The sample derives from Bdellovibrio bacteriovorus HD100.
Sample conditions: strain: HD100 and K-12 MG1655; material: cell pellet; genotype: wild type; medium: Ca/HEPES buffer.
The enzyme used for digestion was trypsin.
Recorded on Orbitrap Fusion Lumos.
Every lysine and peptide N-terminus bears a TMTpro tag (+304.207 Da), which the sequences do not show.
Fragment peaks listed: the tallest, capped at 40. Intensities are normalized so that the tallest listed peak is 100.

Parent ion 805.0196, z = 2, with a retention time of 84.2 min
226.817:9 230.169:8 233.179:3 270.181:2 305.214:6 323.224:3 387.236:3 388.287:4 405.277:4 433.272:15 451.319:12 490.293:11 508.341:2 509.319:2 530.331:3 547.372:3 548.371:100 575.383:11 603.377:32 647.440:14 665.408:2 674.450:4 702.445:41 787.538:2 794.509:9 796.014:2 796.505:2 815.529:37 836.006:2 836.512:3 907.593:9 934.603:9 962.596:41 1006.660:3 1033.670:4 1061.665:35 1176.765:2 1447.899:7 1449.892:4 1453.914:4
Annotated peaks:
451.319,y_1
548.371,y_2
647.440,y_3
794.509,y_4
907.593,y_5
1006.660,y_6
1176.765,y_8
433.272,b_1
490.293,b_2
603.377,b_3
702.445,b_4
815.529,b_5
962.596,b_6
1061.665,b_7
405.277,a_1
575.383,a_3
674.450,a_4
787.538,a_5
934.603,a_6
1033.670,a_7
796.014,parent-18^2
796.505,parent-17^2
270.181,GLV internal
305.214,whole tag
Likeliest peptide: QGLVLFVPK (99%)
Chemical formula: C65[13C]14H131N13[15N]4O17
Error: -0.8 ppm
Matched intensity: 87%
Order not fixed by the main ion series: none